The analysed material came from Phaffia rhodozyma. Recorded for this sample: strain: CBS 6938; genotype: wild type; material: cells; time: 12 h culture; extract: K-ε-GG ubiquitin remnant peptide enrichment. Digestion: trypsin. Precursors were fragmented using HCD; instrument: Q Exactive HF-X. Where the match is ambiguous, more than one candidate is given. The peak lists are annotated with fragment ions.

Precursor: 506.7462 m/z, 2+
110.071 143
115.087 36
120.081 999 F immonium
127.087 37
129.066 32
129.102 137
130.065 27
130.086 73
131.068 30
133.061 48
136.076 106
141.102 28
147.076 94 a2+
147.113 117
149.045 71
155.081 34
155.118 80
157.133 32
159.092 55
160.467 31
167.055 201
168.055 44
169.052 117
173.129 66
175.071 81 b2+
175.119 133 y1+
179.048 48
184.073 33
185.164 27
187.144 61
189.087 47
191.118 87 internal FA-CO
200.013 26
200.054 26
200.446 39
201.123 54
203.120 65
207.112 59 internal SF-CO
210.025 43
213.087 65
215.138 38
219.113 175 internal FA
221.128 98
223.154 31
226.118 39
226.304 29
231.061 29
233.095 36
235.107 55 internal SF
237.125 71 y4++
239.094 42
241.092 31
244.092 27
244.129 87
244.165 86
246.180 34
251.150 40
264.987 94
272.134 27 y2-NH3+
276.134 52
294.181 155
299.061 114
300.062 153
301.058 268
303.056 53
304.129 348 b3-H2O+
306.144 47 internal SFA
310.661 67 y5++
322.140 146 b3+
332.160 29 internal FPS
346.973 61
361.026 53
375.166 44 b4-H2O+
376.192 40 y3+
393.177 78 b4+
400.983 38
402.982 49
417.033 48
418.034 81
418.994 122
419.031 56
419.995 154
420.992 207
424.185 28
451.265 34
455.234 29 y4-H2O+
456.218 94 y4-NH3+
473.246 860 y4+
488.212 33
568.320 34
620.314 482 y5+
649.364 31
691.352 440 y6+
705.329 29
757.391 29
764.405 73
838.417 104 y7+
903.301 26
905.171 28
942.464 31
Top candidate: SSFAFPSNR
Chance of being right: 99%
Modified residues: none | Theoretical neutral mass: 1011.4774 Da | Intensity explained: 49% | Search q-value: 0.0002 | Protein: Uncharacterized protein (A0A0F7SXM4) | Residues: 131-139 | Organism: Phaffia rhodozyma | Measured neutral mass: 1011.478 Da